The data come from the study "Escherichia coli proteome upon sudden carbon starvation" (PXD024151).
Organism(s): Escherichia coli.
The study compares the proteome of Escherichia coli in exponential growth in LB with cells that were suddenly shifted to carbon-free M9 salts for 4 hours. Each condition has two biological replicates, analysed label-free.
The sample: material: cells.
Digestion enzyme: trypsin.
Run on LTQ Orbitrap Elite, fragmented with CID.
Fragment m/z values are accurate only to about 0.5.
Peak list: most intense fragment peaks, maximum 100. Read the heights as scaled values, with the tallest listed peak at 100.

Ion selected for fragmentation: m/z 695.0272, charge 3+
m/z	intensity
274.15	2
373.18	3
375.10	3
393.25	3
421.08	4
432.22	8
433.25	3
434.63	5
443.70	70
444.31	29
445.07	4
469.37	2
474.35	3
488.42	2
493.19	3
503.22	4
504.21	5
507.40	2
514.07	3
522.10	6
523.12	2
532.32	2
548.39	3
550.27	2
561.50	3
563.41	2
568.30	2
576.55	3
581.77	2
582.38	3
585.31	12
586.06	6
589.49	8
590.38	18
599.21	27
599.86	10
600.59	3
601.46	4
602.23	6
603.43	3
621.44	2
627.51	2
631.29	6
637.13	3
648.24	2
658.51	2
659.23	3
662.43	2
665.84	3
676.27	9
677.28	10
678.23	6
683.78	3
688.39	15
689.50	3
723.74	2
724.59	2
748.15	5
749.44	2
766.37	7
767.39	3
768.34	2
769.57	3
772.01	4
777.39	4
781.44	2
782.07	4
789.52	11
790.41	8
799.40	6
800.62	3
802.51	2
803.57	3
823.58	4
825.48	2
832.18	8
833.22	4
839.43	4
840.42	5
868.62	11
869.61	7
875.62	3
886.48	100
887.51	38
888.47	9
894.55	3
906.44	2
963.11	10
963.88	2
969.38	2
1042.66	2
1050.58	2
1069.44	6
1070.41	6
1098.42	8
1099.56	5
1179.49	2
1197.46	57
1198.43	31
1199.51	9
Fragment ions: 373.18: y3 +IIK, 488.42: y4 +D, 688.39: y6 +VT, 789.52: y7 +T, 886.48: y8 +P, 443.70: y8++, 1042.66: y10 +GV, 832.18: y15++, 963.11: y17++ +DF, 274.15: b3 +ASD, 421.08: b4 +F, 637.13: b6 +TD, 766.37: b7 +E, 1098.42: b10 +KFG, 1197.46: b11 +V, 599.21: b11++, 868.62: y8-H2O, 590.38: b11-H2O++, 689.50: y6 isotope, 767.39: b7 isotope, 869.61: y8-H2O isotope, 887.51: y8 isotope, 1099.56: b10 isotope, 1198.43: b11 isotope
Leading candidate: ASDFTDEKFGVPTVTDIIK
Conf.: very strong
Not ruled out: none
Formula: C94H147N21O32
Monoisotopic mass: 2082.0521 Da
Share of listed intensity explained: 58%
Bond coverage: 12 of 18
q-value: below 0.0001
Precursor neutral mass: 2082.060 Da